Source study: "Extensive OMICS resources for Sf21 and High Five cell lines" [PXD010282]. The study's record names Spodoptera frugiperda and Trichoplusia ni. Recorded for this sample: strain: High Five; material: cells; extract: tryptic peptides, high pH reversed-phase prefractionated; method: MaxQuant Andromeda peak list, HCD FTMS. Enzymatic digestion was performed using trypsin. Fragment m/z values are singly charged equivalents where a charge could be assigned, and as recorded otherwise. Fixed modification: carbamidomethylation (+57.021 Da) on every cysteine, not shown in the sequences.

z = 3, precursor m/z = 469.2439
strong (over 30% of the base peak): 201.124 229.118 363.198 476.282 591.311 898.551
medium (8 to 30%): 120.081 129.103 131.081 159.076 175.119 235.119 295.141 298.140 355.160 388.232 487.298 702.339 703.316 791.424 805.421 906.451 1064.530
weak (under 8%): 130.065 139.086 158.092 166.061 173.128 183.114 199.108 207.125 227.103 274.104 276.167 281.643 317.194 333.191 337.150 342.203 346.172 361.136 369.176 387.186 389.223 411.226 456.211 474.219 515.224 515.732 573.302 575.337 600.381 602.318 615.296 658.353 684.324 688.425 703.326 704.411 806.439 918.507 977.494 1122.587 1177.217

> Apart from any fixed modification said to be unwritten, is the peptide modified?
No, nothing to report.

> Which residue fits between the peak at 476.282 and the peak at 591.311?
Delta = 115.029; match: aspartate (D) (residue mass 115.027).

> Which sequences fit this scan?
- DLLSADSLDISTR [near certain, 99%]

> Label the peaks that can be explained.
internal SA-CO (131.081), y1-NH3 (158.092), internal SA (159.076), y1 (175.119), a2 (201.124), b2 (229.118), internal SAD (274.104), y2 (276.167), b3 (342.203), y3-NH3 (346.172), internal SADS (361.136), y3 (363.198), internal LSAD (387.186), b4-H2O (411.226), y4 (476.282), y5-H2O (573.302), y5 (591.311), b6 (615.296), b7-H2O (684.324), b7 (702.339), y7 (791.424), y8 (906.451), y9 (977.494), y10 (1064.530)

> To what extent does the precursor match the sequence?
Using the theoretical m/z of 469.2438, one obtains an error of +0.2 ppm.